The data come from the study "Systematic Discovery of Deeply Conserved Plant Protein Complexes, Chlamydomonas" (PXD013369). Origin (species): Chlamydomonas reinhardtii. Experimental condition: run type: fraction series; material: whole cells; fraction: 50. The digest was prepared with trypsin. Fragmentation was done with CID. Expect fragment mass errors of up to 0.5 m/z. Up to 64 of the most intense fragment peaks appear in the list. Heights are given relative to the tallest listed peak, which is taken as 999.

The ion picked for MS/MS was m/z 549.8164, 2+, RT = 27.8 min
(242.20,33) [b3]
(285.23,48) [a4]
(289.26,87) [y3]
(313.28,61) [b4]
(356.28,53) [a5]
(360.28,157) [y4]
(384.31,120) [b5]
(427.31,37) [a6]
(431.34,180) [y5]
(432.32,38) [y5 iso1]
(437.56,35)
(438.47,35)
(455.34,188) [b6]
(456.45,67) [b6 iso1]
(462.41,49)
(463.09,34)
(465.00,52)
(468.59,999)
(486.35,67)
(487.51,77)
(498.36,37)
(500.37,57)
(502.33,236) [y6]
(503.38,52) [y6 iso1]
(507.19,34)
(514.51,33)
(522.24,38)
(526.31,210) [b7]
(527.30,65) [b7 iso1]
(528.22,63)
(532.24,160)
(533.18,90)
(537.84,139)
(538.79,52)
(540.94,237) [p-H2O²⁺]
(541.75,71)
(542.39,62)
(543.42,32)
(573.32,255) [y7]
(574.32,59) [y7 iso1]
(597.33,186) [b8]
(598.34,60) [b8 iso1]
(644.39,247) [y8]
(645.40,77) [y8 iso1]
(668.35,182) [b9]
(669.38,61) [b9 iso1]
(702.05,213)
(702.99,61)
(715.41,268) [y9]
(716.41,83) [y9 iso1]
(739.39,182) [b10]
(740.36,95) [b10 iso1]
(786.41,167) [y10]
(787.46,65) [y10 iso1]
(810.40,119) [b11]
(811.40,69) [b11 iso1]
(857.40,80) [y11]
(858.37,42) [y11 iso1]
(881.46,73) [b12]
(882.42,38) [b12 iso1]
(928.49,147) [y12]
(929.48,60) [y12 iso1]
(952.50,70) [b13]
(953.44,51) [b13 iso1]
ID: AVAAAAAAAAAAAK (prob. 0.99)
Formula: C47H83N15O15
Monoisotopic mass: 1097.6193 Da
Precursor mass error: -1.0 ppm
Backbone bonds with an ion: 12 of 13
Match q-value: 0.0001
Residues whose order the peaks leave open: A1-V2